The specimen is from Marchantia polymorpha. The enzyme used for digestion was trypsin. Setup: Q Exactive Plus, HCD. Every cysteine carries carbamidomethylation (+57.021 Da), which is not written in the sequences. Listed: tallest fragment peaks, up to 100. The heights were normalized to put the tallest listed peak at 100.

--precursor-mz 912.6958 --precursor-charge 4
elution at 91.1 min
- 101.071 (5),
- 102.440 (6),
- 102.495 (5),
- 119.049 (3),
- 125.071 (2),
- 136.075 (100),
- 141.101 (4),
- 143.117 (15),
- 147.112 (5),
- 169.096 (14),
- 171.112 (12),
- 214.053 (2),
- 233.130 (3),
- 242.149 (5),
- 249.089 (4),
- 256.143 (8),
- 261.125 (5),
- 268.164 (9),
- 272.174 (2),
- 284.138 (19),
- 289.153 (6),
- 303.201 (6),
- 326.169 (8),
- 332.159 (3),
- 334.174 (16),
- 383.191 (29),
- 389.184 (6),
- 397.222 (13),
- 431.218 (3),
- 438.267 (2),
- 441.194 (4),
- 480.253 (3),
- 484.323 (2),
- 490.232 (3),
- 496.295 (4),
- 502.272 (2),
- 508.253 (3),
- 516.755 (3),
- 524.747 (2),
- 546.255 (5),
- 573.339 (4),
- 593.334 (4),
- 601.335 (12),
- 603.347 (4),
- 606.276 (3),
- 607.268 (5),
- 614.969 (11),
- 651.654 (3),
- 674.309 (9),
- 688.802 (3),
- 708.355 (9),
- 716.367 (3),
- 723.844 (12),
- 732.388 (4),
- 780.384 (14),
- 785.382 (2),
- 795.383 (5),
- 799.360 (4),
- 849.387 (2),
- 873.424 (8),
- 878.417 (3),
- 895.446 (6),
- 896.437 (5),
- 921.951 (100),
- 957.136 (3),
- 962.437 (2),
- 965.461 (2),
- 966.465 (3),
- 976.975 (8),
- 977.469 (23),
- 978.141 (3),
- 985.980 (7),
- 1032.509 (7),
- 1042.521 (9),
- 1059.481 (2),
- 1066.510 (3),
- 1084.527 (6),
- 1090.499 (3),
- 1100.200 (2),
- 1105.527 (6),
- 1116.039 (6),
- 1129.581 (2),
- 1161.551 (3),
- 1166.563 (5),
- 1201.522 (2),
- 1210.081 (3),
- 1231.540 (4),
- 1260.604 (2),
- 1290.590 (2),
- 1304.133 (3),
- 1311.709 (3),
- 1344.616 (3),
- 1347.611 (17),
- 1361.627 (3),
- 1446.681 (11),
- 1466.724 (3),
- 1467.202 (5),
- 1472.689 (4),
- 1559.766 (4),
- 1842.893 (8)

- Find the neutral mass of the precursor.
  It comes to 3646.754 Da, via (m/z − 1.00728) × 4.

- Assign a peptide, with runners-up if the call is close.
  {"GIYPAVDPLDSTSTM(ox)LQPWIVGEEHYETAQGVK": "very high, 99%"}

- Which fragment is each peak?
  y1 (147.112), y3 (303.201), y6 (603.347), y7 (732.388), y8 (895.446), y9 (1032.509), y9++ (516.755), y10 (1161.551), y11 (1290.590), y12 (1347.611), y12++ (674.309), y13 (1446.681), y13++ (723.844), y14 (1559.766), y14++ (780.384), y15++ (873.424), y16 (1842.893), y16++ (921.951), y16+++ (614.969), y17++ (985.980), y18++ (1042.521), y19++ (1116.039), y20++ (1166.563), y21++ (1210.081), y22++ (1260.604), y24++ (1361.627), y26+++ (978.141), y30+++ (1105.527), b2 (171.112), b3 (334.174), b6 (601.335), y8-NH3 (878.417), y17-H2O++ (976.975), y17-NH3++ (977.469), a2 (143.117), a6 (573.339), int(PA-CO) (141.101), int(PA) (169.096), int(LQ) (242.149), int(TM(ox)) (249.089), int(PW-CO) (256.143), int(YP) (261.125), int(PAV) (268.164), int(PW) (284.138), int(DPL) (326.169), int(YPA) (332.159), int(PAVD) (383.191), int(M(ox)LQ) (389.184), int(PWI) (397.222), int(DPLD) (441.194), int(TM(ox)LQ) (490.232), Q immonium (101.071), Y immonium (136.075)

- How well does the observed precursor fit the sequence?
  Calc. m/z 912.6948, error +1.1 ppm.